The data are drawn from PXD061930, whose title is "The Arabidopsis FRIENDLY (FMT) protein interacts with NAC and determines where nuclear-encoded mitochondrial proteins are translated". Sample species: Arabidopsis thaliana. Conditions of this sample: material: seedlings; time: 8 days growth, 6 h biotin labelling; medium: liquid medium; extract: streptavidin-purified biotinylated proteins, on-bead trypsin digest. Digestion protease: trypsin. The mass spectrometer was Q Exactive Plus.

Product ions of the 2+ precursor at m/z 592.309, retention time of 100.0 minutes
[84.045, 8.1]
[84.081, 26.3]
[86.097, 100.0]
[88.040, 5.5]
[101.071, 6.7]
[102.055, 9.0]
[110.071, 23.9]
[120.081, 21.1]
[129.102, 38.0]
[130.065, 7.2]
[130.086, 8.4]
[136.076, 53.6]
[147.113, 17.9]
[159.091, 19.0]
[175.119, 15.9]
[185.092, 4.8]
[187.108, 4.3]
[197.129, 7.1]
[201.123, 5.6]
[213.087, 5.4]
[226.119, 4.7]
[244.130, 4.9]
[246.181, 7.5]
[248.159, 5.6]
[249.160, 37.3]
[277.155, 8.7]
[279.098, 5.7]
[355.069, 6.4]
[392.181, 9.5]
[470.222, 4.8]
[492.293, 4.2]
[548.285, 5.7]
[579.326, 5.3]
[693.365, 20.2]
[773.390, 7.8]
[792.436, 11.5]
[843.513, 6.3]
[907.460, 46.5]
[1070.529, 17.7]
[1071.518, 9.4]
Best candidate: IYDVNSGLFR (firm)
Modifications: none | Formula: C54H82N14O16 | Matched intensity: 59% | Source protein: Wound-induced basic protein (At3g07230, A0A654F4Y0) | Position in protein: 2-11 | Organism: Arabidopsis thaliana | Order not shown by the fragments: G7-F9
Interpreted peaks: 175.119 [y1], 492.293 [y4], 579.326 [y5], 693.365 [y6], 792.436 [y7], 907.460 [y8], 1070.529 [y9], 277.155 [b2], 392.181 [b3], 249.160 [a2], 279.098 [internal YD], 86.097 [L/I immonium], 88.040 [D immonium], 120.081 [F immonium], 136.076 [Y immonium]